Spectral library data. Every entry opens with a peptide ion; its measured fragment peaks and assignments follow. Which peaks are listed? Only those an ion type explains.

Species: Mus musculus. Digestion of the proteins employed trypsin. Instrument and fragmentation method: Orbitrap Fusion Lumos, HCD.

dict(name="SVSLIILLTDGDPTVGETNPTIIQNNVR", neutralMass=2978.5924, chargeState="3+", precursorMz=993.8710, mzs=[159.113,171.113,173.128,175.119,181.097,187.108,199.108,199.180,201.123,227.175,256.129,274.140,280.166,296.197,298.177,312.192,314.208,340.259,369.213,387.224,389.130,427.291,472.313,482.297,484.240,485.246,500.308,502.274,595.381,613.306,613.392,630.332,708.465,743.416,856.500,957.548,1036.588,1037.578,1054.600,1168.642,1269.691,1398.734,1437.743,1438.735,1455.754,1554.827,1555.822,1752.922,1753.925], intensities=[10,7,6,10,13,13,10,8,10,14,18,12,6,7,4,4,13,5,30,14,6,10,5,18,4,4,17,8,13,5,10,24,4,44,16,12,6,9,100,22,17,7,5,8,39,5,6,6,9], assignment=["a2","internal-PT-CO","internal-SL-CO","y1","internal-PT-H2O","b2","internal-PT","internal-LI-CO","internal-SL","internal-LI","b3-H2O","b3","internal-PTV-H2O","internal-SLI-H2O","internal-PTV","internal-PTI","internal-SLI","internal-LII","b4-H2O","b4","internal-TDGD","internal-SLII","a5","b5-H2O","internal-PTVGE","y4-NH3","b5","y4","b6-H2O","y5-NH3","b6","y5","b7-H2O","y6","y7","y8","y9-H2O","y9-NH3","y9","y10","y11","y12","y13-H2O","y13-NH3","y13","y14","y14 13C","y16","y16 13C"])
Match confidence: 99%

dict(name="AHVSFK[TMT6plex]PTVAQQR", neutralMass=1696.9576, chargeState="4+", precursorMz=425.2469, mzs=[120.081,158.092,171.113,175.119,181.108,200.103,209.103,209.140,230.170,237.134,286.151,290.161,303.177,308.172,377.193,395.204,413.225,414.209,431.236,450.269,485.246,502.273,505.333,592.365,601.341,691.433,702.388,799.441], intensities=[13,6,9,19,19,5,100,9,83,8,14,4,15,29,5,9,5,14,26,23,7,66,7,36,19,32,14,6], assignment=["imm. F","y1-NH3","internal-VA","y1","a2","internal-AQ","b2","internal-HV-CO","intact tag","internal-HV","y2-NH3","b3-H2O","y2","b3","b4-H2O","b4","y3-H2O","y3-NH3","y3","b6²⁺","y4-NH3","y4","internal-FK[TMT6plex]","internal-SFK[TMT6plex]","y5","internal-VSFK[TMT6plex]","y6","y7"])
Match confidence: 99%

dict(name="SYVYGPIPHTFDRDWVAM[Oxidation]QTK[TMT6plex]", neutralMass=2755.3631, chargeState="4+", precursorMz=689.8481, mzs=[136.076,223.108,230.170,251.103,318.145,350.171,376.276,477.324,588.356,605.382,759.456,789.417,821.417,823.454,839.941,871.940,872.441,908.470,908.971,940.470,940.970,956.996,957.498,980.489,988.995,989.497,1044.602], intensities=[26,100,8,31,5,5,11,13,4,9,12,6,4,4,17,9,11,7,11,3,4,44,67,5,13,21,5], assignment=["imm. Y","a2","intact tag","b2","internal-YGP","b3","y1","y2","y3-NH3","y3","y5-CH4SO","y11-CH4SO²⁺","y11²⁺","y5","y12-CH4SO²⁺","y12²⁺","y12²⁺ 13C","y13-CH4SO²⁺","y13-CH4SO²⁺ 13C","y13²⁺","y13²⁺ 13C","y14-CH4SO²⁺","y14-CH4SO²⁺ 13C","y14-NH3²⁺","y14²⁺","y14²⁺ 13C","y7-CH4SO"])
Match confidence: 99%